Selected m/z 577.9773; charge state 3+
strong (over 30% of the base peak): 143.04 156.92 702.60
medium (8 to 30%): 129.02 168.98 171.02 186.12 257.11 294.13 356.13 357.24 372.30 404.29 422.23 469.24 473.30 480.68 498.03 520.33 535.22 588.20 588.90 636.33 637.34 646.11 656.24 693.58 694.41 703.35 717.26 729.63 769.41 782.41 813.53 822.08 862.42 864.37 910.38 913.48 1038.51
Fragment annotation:
| m/z | ion |
|---|---|
| 129.02 | y1-H2O or b3++ |
| 168.98 | b2-NH3 |
| 186.12 | b2 |
| 257.11 | b3 |
| 294.13 | y2 |
| 404.29 | b4 or y3-H2O |
| 422.23 | y3 |
| 535.22 | y4 |
| 636.33 | y5 |
Hits:
#1 GQAFHILNNTTIQFK: secure
PTMs: none | Calculated monoisotopic mass: 1730.9104 Da | Precursor mass error: -0.2 ppm | Matched intensity: 20% | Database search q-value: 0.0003 | Protein match: Vacuolar protein sorting 13D (Vps13d, B1ART2) | Position in protein: 1483-1497

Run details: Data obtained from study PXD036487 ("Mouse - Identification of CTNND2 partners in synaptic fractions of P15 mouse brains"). Sampled organism(s): Mus musculus. Proteins were digested with trypsin. Run on Orbitrap Fusion, fragmented with HCD. The fragment scans are low resolution (about ±0.5 m/z).